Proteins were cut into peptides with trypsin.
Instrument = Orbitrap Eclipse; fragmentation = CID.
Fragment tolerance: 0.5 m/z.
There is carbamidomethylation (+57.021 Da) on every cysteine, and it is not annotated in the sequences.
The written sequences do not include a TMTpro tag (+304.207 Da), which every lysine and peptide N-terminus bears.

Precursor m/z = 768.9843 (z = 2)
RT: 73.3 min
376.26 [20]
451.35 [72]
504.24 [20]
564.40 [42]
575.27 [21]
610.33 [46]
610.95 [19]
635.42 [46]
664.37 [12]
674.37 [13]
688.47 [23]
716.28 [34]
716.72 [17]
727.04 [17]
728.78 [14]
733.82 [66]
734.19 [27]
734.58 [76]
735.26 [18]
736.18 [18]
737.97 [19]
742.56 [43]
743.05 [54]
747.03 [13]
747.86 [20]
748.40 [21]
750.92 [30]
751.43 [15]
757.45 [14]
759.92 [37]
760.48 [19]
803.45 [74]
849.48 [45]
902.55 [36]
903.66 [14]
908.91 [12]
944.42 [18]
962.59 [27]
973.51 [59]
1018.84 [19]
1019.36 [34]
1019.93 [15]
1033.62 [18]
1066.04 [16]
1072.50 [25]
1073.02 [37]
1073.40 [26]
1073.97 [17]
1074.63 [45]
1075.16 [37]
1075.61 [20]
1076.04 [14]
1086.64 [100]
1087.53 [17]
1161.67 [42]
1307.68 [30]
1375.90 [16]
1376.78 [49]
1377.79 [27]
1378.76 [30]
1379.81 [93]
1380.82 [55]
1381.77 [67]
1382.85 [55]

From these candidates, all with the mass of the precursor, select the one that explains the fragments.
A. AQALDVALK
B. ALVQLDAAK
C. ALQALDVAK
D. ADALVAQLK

A - AQALDVALK.

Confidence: almost certain
Fragment assignments: 376.26 (b1), 451.35 (y1), 504.24 (b2), 564.40 (y2), 575.27 (b3), 635.42 (y3), 688.47 (b4), 734.58 (y4), 759.92 (precursor-H2O++), 803.45 (b5), 849.48 (y5), 902.55 (b6), 903.66 (b6 isotope), 962.59 (y6), 973.51 (b7), 1033.62 (y7), 1086.64 (b8), 1087.53 (b8 isotope), 1161.67 (y8)